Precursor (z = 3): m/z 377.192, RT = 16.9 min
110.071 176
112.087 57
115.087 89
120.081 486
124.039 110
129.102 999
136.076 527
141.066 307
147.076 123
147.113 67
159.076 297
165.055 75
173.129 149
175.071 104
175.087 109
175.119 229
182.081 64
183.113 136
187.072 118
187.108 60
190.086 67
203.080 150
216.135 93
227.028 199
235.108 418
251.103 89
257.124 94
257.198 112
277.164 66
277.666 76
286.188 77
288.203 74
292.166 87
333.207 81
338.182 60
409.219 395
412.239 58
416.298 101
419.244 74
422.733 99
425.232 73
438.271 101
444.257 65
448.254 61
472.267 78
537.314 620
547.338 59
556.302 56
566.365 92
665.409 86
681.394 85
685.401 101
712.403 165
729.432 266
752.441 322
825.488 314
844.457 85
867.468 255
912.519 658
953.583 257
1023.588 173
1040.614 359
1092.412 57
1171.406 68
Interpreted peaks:
y(1) +R 175.119
y(2) +Y 338.182
y(3) +A 409.219
y(4) +K 537.314
y(5) +K 665.409
y(5)(2+) 333.207
y(6) +S 752.441
y(7) +D 867.468
y(7)-18(2+) 425.232
a(2) 235.108
imm(R-17) 112.087
imm(F) 120.081
imm(Y) 136.076
ID: DFDSKKAYR
Conf.: 99%
Mods: none | Theoretical neutral mass: 1128.5564 Da | Explained intensity: 32% | Cleavages seen: 7 of 8 | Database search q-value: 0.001 | Organism: Homo sapiens | Neutral mass: 1128.554 Da | Residues the ladder does not order: D1-F2

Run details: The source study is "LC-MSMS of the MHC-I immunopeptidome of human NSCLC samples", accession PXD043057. The analysed material came from Homo sapiens. Sample details: material: lung tumor tissue; clinical group: non-small cell lung carcinoma; extract: MHC class I immunoprecipitation (W6/32), eluted peptides. The samples were not digested with a protease. Measured on orbitrap.